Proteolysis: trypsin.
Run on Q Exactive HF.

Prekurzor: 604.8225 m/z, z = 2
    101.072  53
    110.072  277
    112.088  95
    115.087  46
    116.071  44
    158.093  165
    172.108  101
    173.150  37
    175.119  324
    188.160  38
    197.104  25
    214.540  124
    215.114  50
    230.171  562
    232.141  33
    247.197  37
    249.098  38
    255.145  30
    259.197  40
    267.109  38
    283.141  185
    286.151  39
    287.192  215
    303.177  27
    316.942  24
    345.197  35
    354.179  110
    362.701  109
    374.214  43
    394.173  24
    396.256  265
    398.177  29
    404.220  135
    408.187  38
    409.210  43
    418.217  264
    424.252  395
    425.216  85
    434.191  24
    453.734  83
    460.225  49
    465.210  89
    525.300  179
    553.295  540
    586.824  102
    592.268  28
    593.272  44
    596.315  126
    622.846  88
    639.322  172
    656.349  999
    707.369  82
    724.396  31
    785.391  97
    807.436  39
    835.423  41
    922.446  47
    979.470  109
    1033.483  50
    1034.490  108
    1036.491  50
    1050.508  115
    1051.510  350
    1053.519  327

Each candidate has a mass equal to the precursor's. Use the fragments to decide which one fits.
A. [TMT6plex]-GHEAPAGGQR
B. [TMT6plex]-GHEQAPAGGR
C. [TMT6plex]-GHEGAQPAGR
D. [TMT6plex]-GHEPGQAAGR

Pick D, [TMT6plex]-GHEPGQAAGR.

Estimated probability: 99%
Assigned peaks: imm Q at 101.07 | imm H at 110.07 | imm R-NH3 at 112.09 | y1-NH3 at 158.09 | y1 at 175.12 | y2-NH3 at 215.11 | cleaved tag at 230.17 | y2 at 232.14 | int HE-H2O at 249.10 | a1 at 259.20 | int HE at 267.11 | int PGQ at 283.14 | y3-NH3 at 286.15 | b1 at 287.19 | y3 at 303.18 | int PGQA at 354.18 | y4 at 374.21 | a2 at 396.26 | b6-H2O(2+) at 409.21 | b6(2+) at 418.22 | b2 at 424.25 | int PGQAA at 425.22 | b7(2+) at 453.73 | a3 at 525.30 | b3 at 553.30 | precursor-NH3(2+) at 596.32 | y7-NH3 at 639.32 | y7 at 656.35 | b5 at 707.37 | y8 at 785.39 | a6 at 807.44 | b6 at 835.42 | y9 at 922.45